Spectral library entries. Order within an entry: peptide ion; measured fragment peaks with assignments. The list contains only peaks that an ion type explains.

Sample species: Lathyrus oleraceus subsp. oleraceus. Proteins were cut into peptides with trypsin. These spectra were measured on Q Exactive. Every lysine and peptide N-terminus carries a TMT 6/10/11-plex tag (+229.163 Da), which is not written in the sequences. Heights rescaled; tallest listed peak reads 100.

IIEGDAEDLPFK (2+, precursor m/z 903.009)
120.081 6 Imm-F
201.088 2 internal AE
230.170 100 whole tag
244.093 3 internal GDA
245.129 2 internal PF
315.259 27 a1
343.254 44 b1
376.276 43 y1
456.338 19 b2
523.345 7 y2
585.382 20 b3
620.396 51 y3
733.483 22 y4
757.430 25 b5
957.510 5 b7
1048.593 6 y7
1072.534 47 b8
1220.630 4 y9
Assignment confidence: 99%

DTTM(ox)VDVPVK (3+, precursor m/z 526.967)
169.134 18 internal VP-CO
187.108 5 internal VD-CO
197.128 4 internal VP
215.103 5 internal VD
230.170 24 whole tag
317.202 6 a1
345.197 12 b1
362.138 3 internal M(ox)VD
376.276 77 y1
418.250 6 a2
446.245 15 b2
475.344 46 y2
519.297 7 a3
529.282 46 b3-H2O
547.293 37 b3
572.397 100 y3
630.329 20 b4-CH4SO
671.465 5 y4
676.318 24 b4-H2O
694.327 38 b4
729.398 7 b5-CH4SO
793.395 3 b5
844.425 60 b6-CH4SO
908.423 17 b6
Assignment confidence: 99%